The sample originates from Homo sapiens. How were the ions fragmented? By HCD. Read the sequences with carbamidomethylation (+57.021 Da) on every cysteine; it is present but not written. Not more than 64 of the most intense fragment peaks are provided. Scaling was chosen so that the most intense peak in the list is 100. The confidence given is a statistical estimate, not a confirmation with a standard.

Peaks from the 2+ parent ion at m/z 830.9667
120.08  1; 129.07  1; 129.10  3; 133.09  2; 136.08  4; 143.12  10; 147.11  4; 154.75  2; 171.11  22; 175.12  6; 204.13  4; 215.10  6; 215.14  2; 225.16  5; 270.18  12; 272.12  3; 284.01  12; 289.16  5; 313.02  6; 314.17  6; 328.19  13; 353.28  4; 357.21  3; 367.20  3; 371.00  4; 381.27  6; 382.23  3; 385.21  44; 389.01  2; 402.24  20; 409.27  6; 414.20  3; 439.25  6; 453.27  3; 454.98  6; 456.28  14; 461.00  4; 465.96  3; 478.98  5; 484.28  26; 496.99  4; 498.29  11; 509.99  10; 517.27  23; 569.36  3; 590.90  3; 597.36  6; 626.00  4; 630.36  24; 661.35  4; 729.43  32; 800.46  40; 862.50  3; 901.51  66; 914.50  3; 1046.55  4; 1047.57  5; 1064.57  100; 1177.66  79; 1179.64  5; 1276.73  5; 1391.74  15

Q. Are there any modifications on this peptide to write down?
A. Negative.

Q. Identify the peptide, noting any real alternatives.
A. GLVDVLYTAVLDLNR (confidence 0.99)

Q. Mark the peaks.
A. 136.08 immonium Y, 143.12 a2, 171.11 b2, 175.12 y1, 215.10 VD internal, 270.18 b3, 289.16 y2, 314.17 VDV internal, 328.19 LVD internal, 357.21 a4, 367.20 b4-H2O, 385.21 b4, 402.24 y3, 456.28 a5, 484.28 b5, 517.27 y4, 569.36 a6, 597.36 b6, 630.36 y5, 729.43 y6, 800.46 y7, 901.51 y8, 914.50 b9-H2O, 1046.55 y9-H2O, 1064.57 y9, 1177.66 y10, 1276.73 y11, 1391.74 y12

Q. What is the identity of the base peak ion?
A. The signal at m/z 1064.57 corresponds to y9, namely the last 9 residues (YTAVLDLNR), charge 1+.

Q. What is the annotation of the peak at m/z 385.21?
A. The peak at m/z 385.21 is b4: the first 4 residues (GLVD), charge 1+.

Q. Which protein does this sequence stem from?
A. Granule associated Rac and RHOG effector protein 1 (GARRE1, O15063), residues 477 to 491.